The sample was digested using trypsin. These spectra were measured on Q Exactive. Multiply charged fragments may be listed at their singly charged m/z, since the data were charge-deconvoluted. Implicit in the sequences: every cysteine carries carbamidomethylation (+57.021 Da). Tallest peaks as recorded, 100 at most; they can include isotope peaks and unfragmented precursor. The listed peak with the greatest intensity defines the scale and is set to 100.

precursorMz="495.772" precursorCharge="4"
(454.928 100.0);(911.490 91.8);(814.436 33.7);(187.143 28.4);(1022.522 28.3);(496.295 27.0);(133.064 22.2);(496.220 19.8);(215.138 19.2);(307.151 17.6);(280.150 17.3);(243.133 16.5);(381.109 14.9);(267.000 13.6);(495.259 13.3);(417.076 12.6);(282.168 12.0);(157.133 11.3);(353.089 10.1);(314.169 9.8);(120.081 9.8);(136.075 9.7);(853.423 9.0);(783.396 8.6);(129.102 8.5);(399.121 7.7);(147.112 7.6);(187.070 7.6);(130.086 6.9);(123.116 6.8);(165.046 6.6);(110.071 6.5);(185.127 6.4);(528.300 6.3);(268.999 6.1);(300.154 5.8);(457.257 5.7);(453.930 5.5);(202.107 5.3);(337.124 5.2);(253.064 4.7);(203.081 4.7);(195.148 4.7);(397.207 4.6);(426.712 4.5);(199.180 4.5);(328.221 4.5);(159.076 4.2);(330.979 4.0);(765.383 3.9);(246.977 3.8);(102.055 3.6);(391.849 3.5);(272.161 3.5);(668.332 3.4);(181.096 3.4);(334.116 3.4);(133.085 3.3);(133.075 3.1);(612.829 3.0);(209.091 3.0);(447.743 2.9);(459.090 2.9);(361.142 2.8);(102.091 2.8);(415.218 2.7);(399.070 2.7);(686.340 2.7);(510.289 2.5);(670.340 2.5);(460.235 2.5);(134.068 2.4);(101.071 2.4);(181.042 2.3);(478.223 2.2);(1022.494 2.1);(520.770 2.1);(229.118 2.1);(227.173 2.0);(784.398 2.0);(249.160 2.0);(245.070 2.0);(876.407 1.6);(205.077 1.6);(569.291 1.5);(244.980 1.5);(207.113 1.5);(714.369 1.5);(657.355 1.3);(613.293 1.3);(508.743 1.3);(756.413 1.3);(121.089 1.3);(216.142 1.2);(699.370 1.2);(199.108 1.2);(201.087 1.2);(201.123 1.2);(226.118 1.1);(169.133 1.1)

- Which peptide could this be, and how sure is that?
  {"TLLEAIDAIEPPTRPTDK": "99%"}

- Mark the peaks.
  102.055 = imm. E | 129.102 = y1-H2O | 130.086 = y1-NH3 | 147.112 = y1 | 187.143 = a2 | 215.138 = b2 | 216.142 = b2 isotope | 300.154 = int(AID) | 314.169 = int(LEA) | 328.221 = b3 | 460.235 = y4 | 510.289 = b5-H2O | 520.770 = y9 2+ | 528.300 = b5 | 612.829 = y11 2+ | 668.332 = int(PTRPTD) | 670.340 = y12 2+ | 699.370 = y6-H2O | 756.413 = b7 | 814.436 = y7 | 911.490 = y8 | 1022.522 = y9-H2O

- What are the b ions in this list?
  b2, b3, b5 and b7.